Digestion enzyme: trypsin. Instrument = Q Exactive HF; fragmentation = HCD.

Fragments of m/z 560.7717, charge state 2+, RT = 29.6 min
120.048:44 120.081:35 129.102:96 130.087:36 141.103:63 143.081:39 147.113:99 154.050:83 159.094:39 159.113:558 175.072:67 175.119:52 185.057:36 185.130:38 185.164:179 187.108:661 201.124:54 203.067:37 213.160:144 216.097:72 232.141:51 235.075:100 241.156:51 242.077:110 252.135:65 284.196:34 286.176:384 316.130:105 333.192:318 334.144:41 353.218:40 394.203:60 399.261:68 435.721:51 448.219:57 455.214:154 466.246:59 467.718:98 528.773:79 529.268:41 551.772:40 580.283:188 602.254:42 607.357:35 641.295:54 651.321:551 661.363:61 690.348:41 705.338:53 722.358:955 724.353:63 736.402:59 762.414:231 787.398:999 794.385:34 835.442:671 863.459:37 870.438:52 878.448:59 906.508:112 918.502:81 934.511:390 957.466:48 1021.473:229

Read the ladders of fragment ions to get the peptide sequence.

A neutral mass of 1119.529 Da follows from the precursor at m/z 560.7717 with charge 2+.

y ladder from the C-terminus, baseline water + proton = 19.018:
y1 147.113: +128.095 = K
y2 333.192: +186.079 = W
y3 448.219: +115.027 = D
y5 690.348: +242.129 = a gap that may be E + L/I, or K + N (this step gives no order)
y6 787.398: +97.050 = P
y8 1021.473: +234.075 = a gap that may be M(+15.99) + S (this step gives no order)
The gap from the last y ion to the whole peptide (MH+) is 99.06, which corresponds to V

b ions in order from the N-terminus, measured from a proton (1.007):
b2 187.108: +186.101 = a gap that may be S + V (this step gives no order)
b3 334.144: +147.036 = M(+15.99)

b 187.108 plus y 1021.473 differs from the neutral mass plus two protons by 87.04 = S

Reading, N- to C-terminus: VSM(ox)P[gap 242.129]DWK (unresolved stretches are given as masses).

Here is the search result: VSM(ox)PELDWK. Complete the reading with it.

242.129 = EL (calculated 242.127)
Peptide mass: 1119.527 Da (calculated).

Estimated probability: 99%
Interpreted peaks:
y6	787.398
b2	187.108
a2	159.113
y2	333.192
y8	1021.473
int PELD	455.214
b3-H2O	316.130
y1	147.113
y7++	467.718
y1-H2O	129.102
parent-CH4SO++	528.773
b7-CH4SO	724.353
y6++	394.203
y3	448.219
int PELDW	641.295
y7-CH4SO	870.438
y7-CH4SO++	435.721
y8-CH4SO	957.466
y5	690.348
b3	334.144
imm W	159.094
y1-NH3	130.087
Further peaks fit a co-eluting peptide: SVVLAANSFGR (2+), giving y1 175.119, y2 232.141, b3 286.176, b4 399.261, y5 580.283, y6 651.321, y7 722.358, y8 835.442, y9 934.511